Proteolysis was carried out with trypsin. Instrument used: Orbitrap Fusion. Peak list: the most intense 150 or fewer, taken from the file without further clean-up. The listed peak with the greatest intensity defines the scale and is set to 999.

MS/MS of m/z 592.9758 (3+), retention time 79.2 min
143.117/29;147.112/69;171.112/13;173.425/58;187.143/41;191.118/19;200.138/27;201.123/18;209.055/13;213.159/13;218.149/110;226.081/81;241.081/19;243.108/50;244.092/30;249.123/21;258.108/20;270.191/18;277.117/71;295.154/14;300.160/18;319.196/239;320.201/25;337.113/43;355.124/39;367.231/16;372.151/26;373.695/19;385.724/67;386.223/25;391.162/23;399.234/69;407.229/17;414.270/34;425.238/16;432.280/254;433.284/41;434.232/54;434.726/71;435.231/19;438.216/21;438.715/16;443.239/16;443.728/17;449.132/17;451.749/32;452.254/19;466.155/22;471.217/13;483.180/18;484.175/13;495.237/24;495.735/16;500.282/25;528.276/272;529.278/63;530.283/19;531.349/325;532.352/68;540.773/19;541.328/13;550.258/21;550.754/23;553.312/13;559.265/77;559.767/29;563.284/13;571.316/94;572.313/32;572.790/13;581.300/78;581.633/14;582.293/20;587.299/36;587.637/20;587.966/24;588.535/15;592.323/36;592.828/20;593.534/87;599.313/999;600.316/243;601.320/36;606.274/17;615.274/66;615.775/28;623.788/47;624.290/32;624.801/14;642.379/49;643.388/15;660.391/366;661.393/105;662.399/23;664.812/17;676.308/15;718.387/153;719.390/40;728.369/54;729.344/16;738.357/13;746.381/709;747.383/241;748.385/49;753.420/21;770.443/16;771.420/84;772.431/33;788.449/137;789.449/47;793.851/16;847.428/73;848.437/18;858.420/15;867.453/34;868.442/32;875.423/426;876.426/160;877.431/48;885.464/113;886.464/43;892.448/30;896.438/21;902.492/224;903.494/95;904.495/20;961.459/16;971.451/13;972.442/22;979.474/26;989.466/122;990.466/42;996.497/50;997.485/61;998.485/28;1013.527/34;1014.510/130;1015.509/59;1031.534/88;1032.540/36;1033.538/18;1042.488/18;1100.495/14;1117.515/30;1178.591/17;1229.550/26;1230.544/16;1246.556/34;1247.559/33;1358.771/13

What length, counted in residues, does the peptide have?
Residues: 15.

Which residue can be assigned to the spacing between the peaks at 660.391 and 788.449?
For a gap of 128.058, the match is glutamine (Q), with residue mass 128.059.

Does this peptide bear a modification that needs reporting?
No, none to report.

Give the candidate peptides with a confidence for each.
  RLEEAFENQEVLTAK	firm

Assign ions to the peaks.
[(147.112, "y1+"), (191.118, "b3-H2O++"), (200.138, "y2-H2O+"), (201.123, "y2-NH3+"), (213.159, "internal-VL"), (218.149, "y2+"), (226.081, "internal-EN-H2O"), (243.108, "internal-NQ"), (244.092, "internal-EN"), (249.123, "internal-FE-CO"), (258.108, "internal-QE"), (270.191, "b2+"), (277.117, "internal-FE"), (300.160, "b5++"), (319.196, "y3+"), (320.201, "y3+ M+1"), (372.151, "internal-ENQ"), (373.695, "b6++"), (385.724, "y7-H2O++"), (386.223, "y7-H2O++ M+1"), (391.162, "internal-FEN"), (399.234, "b3+"), (414.270, "y4-H2O+"), (432.280, "y4+"), (433.284, "y4+ M+1"), (438.216, "b7++"), (438.715, "b7++ M+1"), (443.239, "y8-NH3++"), (451.749, "y8++"), (452.254, "y8++ M+1"), (471.217, "internal-NQEV"), (495.237, "b8++"), (495.735, "b8++ M+1"), (500.282, "a4+"), (528.276, "b4+"), (529.278, "b4+ M+1"), (530.283, "b4+ M+2"), (531.349, "y5+"), (532.352, "y5+ M+1"), (550.258, "b9-H2O++"), (550.754, "b9-NH3++"), (559.265, "b9++"), (559.767, "b9++ M+1"), (571.316, "a5+"), (581.300, "b5-H2O+"), (587.299, "precursor-NH3+++"), (587.637, "precursor-NH3+++ M+1"), (587.966, "precursor-NH3+++ M+2"), (599.313, "b5+"), (600.316, "b5+ M+1"), (601.320, "b5+ M+2"), (615.274, "b10-NH3++"), (615.775, "b10-NH3++ M+1"), (623.788, "b10++"), (624.290, "b10++ M+1"), (642.379, "y6-H2O+"), (643.388, "y6-H2O+ M+1"), (660.391, "y6+"), (661.393, "y6+ M+1"), (662.399, "y6+ M+2"), (664.812, "b11-NH3++"), (718.387, "a6+"), (719.390, "a6+ M+1"), (728.369, "b6-H2O+"), (746.381, "b6+"), (747.383, "b6+ M+1"), (748.385, "b6+ M+2"), (770.443, "y7-H2O+"), (771.420, "y7-NH3+"), (772.431, "y7-NH3+ M+1"), (788.449, "y7+"), (789.449, "y7+ M+1"), (847.428, "a7+"), (848.437, "a7+ M+1"), (875.423, "b7+"), (876.426, "b7+ M+1"), (877.431, "b7+ M+2"), (885.464, "y8-NH3+"), (886.464, "y8-NH3+ M+1"), (902.492, "y8+"), (903.494, "y8+ M+1"), (904.495, "y8+ M+2"), (971.451, "b8-H2O+"), (972.442, "b8-NH3+"), (989.466, "b8+"), (990.466, "b8+ M+1"), (1013.527, "y9-H2O+"), (1014.510, "y9-NH3+"), (1015.509, "y9-NH3+ M+1"), (1031.534, "y9+"), (1032.540, "y9+ M+1"), (1033.538, "y9+ M+2"), (1100.495, "b9-NH3+"), (1117.515, "b9+"), (1178.591, "y10+"), (1229.550, "b10-NH3+"), (1230.544, "b10-NH3+ M+1"), (1246.556, "b10+"), (1247.559, "b10+ M+1")]

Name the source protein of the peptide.
4-hydroxy-3-methylbut-2-enyl diphosphate reductase (ispH, A0A3E2VFB0, Enterocloster citroniae), residues 390 to 404; the same sequence is also encoded elsewhere (other genes: 2).

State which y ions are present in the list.
y1, y2, y3, y4, y5, y6, y7, y8, y9 and y10.

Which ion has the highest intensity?
The peak at m/z 599.313 is assigned to b5+, which represents the first 5 residues (RLEEA), charge 1+.

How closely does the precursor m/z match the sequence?
The error is +0.1 ppm relative to the theoretical m/z of 592.9757.